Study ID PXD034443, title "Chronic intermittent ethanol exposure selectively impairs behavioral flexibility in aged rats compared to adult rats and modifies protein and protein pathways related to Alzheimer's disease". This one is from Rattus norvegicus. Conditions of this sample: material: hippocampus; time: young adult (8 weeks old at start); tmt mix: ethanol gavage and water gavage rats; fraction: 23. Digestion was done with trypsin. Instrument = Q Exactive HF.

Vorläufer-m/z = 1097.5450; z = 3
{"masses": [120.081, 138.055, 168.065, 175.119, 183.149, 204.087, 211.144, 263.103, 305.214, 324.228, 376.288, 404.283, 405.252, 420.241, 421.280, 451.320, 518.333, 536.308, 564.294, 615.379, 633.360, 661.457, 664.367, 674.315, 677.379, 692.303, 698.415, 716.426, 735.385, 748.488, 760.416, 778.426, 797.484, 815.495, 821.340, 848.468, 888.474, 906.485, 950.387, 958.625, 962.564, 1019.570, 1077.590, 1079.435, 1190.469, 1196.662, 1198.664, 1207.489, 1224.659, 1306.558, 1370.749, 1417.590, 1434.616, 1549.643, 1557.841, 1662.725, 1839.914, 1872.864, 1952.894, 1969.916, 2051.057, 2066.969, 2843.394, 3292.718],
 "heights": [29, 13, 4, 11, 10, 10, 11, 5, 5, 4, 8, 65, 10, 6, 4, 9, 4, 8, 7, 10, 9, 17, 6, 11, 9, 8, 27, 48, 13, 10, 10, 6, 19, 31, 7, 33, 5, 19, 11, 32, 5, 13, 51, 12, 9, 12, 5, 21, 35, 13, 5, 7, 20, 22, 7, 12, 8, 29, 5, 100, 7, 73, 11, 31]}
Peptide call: (+304.21)-VPNTVFDFPPPLLDQVQEEEC(+57.02)EVER (confident, 99%)
PTMs: a TMTpro tag on the N-terminus and carbamidomethylation on C21; Calculated monoisotopic mass: 3289.6137 Da; Precursor mass error: -0.2 ppm; Matched intensity: 73%; Cleavages seen: 19 of 24; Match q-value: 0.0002; Protein's organism: Rattus norvegicus; Neutral mass: 3289.613 Da
Peak identities:
120.081 F immonium
175.119 y1
183.149 int(PL-CO)
211.144 int(PL)
263.103 int(FD)
305.214 cleaved tag
324.228 int(PLL)
376.288 a1
404.283 b1
405.252 int(PPPL)
421.280 int(PPLL)
518.333 int(PPPLL)
536.308 int(PPLLD)
615.379 b3
633.360 int(PPPLLD)
664.367 int(PPLLDQ)
674.315 int(PNTVFD)
692.303 y5
698.415 b4-H2O
716.426 b4
797.484 b5-H2O
815.495 b5
821.340 y6
950.387 y7
962.564 b6
1077.590 b7
1079.435 y8
1190.469 y9-NH3
1196.662 a8
1207.489 y9
1224.659 b8
1306.558 y10
1417.590 y11-NH3
1434.616 y11
1549.643 y12
1662.725 y13
1872.864 y15
1952.894 y16-NH3
1969.916 y16
2066.969 y17